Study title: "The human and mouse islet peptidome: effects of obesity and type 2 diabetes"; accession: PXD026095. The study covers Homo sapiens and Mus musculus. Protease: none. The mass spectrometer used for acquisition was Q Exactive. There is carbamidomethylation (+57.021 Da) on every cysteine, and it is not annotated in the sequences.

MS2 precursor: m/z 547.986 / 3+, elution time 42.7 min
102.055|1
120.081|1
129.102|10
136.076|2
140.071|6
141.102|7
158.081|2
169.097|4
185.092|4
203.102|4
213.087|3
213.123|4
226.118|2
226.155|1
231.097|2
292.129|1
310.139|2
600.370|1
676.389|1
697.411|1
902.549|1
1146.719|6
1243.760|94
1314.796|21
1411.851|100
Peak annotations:
mz,ion
213.123,y2
1243.760,y11
1314.796,y12
1411.851,y13
231.097,b2
902.549,y8-NH3
213.087,b2-H2O
310.139,b3-H2O
102.055,a1
203.102,a2
141.102,int PA-CO
169.097,int PA
226.118,int PQ
Peptide call: ETPAPQVPARRLLPP
Chance of being right: 0.90
Mods: none | Chemical formula: C74H124N22O20 | Monoisotopic mass: 1640.9362 Da | Explained intensity: 87% | Bond coverage: 4 of 14 | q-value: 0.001 | Source protein: ProSAAS (PCSK1N, Q9UHG2) | Observed mass: 1640.936 Da